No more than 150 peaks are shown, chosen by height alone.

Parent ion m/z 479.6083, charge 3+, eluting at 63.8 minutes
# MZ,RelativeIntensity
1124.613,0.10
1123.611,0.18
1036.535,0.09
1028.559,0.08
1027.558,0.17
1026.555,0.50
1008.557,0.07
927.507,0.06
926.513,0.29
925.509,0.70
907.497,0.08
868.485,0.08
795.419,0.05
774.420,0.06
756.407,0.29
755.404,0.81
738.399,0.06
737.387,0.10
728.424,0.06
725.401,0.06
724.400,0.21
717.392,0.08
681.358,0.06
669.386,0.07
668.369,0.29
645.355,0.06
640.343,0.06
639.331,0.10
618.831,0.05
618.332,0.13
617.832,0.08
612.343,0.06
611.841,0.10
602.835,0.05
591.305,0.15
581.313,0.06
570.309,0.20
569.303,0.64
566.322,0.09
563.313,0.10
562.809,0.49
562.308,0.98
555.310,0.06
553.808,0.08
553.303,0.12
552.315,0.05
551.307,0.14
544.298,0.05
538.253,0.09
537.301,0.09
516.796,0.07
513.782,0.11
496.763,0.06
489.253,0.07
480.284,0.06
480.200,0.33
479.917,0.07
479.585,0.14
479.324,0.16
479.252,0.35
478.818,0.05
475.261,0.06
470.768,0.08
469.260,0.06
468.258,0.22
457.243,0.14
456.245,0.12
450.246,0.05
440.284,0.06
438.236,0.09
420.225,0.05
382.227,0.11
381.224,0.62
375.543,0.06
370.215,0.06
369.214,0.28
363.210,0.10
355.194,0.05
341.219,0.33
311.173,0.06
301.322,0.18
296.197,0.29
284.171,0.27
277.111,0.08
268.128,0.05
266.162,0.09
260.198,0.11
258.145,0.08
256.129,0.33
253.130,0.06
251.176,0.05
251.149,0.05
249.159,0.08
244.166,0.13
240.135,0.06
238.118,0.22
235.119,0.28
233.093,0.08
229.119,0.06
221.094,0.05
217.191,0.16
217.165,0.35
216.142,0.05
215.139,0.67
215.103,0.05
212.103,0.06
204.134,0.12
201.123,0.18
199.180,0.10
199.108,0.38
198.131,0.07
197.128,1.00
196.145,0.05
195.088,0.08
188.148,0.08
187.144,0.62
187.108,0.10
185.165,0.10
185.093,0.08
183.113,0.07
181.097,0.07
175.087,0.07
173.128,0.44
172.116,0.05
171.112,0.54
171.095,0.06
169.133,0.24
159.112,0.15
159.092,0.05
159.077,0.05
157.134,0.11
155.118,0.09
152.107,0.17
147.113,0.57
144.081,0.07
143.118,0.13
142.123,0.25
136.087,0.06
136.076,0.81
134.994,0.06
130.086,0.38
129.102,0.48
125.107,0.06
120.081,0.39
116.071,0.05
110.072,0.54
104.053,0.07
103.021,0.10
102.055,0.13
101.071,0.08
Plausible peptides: {"LTVPTGLSVTSPHK": "very strong, 99%"}
Formula: C64H109N17O20
Calculated mass: 1435.8035 Da
Intensity explained: 63%
Cleavages seen: 12 of 13
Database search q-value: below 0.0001
Source protein: Anion exchange protein 3 (Slc4a3, P16283)
Protein positions: 949-962
Residues whose order the peaks leave open: L1-T2
Peak identities: 197.128 -> b2-H2O, 562.308 -> y11++, 755.404 -> y7, 925.509 -> y9, 215.139 -> b2, 569.303 -> y5, 187.144 -> a2, 381.224 -> y3, 147.113 -> y1, 171.112 -> internal GL, 110.072 -> Imm-H, 1026.555 -> y10, 562.809 -> y11++ 13C, 129.102 -> y1-H2O, 173.128 -> internal TV-CO, 199.108 -> internal PT, 130.086 -> y1-NH3, 256.129 -> internal PTG, 926.513 -> y9 13C, 668.369 -> y6, 756.407 -> y7 13C, 296.197 -> b3-H2O, 369.214 -> internal PTGL, 235.119 -> internal PH, 284.171 -> y2, 468.258 -> y4, 238.118 -> internal PTG-H2O, 570.309 -> y5 13C, 1123.611 -> y11, 201.123 -> internal TV, 1027.558 -> y10 13C, 159.112 -> internal SV-CO, 143.118 -> internal GL-CO, 553.303 -> y11-H2O++, 456.245 -> internal PTGLS, 513.782 -> y10++, 382.227 -> y3 13C, 737.387 -> y7-H2O, 1124.613 -> y11 13C, 611.841 -> y12++, 563.313 -> y11++ 13C2, 187.108 -> internal SV, 266.162 -> y2-H2O, 868.485 -> y8, 907.497 -> y9-H2O, 188.148 -> a2 13C, 185.093 -> internal SP, 553.808 -> y11-H2O++ 13C, 258.145 -> internal GLS, 1028.559 -> y10 13C2, 183.113 -> internal TV-H2O, 198.131 -> b2-H2O 13C, 181.097 -> internal PT-H2O, 370.215 -> internal PTGL 13C, 555.310 -> internal PTGLSV, 469.260 -> y4 13C, 612.343 -> y12++ 13C, 240.135 -> internal GLS-H2O, 216.142 -> b2 13C, 602.835 -> y12-H2O++, 159.077 -> internal TG, 172.116 -> internal GL 13C, 450.246 -> y4-H2O

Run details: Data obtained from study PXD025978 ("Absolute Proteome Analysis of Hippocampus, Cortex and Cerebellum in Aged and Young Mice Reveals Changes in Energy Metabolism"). Sample origin: Mus musculus. Experimental condition: strain: C57BL/10J; extract: SDS lysate, MED FASP LysC and trypsin digest. enzyme=trypsin. The fragmentation method was HCD, and the measurements were made on Q Exactive HF.